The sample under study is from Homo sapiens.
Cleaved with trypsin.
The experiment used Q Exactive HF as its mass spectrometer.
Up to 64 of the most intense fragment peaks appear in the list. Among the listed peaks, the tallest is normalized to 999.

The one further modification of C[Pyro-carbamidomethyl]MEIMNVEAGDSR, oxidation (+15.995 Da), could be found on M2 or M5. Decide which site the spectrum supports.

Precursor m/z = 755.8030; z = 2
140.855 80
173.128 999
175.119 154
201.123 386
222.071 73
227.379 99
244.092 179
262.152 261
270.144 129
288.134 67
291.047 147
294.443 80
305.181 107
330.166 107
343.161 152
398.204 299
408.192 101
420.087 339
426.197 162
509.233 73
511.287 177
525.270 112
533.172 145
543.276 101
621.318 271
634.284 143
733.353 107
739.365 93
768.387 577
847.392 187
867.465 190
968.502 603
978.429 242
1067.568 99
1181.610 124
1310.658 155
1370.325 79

The ions b2 at 291.047, b3 at 420.087 and y9 at 978.429 fit M2 and not M5. C[Pyro-carbamidomethyl]M[Oxidation]EIMNVEAGDSR, modified at M2.

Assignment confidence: good, 90%
Peak assignments: 175.12: y1, 262.15: y2, 634.28: y6, 733.35: y7, 847.39: y8, 978.43: y9, 291.05: b2, 420.09: b3, 533.17: b4, 244.09: int. AGD, 343.16: int. NVE